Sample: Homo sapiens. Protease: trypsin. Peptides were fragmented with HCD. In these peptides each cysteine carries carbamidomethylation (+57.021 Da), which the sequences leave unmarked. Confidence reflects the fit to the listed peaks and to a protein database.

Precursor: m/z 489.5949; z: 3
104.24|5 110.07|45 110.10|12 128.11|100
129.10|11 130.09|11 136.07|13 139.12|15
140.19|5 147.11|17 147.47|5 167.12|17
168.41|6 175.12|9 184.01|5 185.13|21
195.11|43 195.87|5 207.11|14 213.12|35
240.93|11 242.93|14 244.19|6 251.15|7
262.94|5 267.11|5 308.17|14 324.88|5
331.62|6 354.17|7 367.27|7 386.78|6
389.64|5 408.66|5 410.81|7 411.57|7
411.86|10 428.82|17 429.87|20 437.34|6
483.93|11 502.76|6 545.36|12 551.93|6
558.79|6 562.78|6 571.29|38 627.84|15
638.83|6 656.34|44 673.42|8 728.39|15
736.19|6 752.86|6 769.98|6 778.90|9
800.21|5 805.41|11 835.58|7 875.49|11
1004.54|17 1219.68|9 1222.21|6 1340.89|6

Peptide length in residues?
Peptide length = 12 residues.

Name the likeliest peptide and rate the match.
(+42.01)-LGIHEDSQNRKK (0.99)

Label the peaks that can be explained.
  110.07 immonium H
  128.11 a1
  129.10 y1-H2O
  130.09 y1-NH3
  147.11 y1
  185.13 a2
  195.11 b2-H2O
  213.12 b2
  251.15 internal IH
  267.11 internal HE
  308.17 internal GIH
  354.17 b6++
  502.76 y8++
  545.36 y4
  562.78 y9-NH3++
  571.29 y9++
  656.34 y11++
  673.42 y5
  875.49 y7

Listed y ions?
y1, y4, y5, y7, y8, y9 and y11.

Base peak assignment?
m/z 128.11 = a1; the first residue (L), charge 1+, minus CO.

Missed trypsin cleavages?
Missed after R10 and K11; count 2.

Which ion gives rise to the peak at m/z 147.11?
The ion observed at m/z 147.11 is y1. It represents the last residue (K), charge 1+.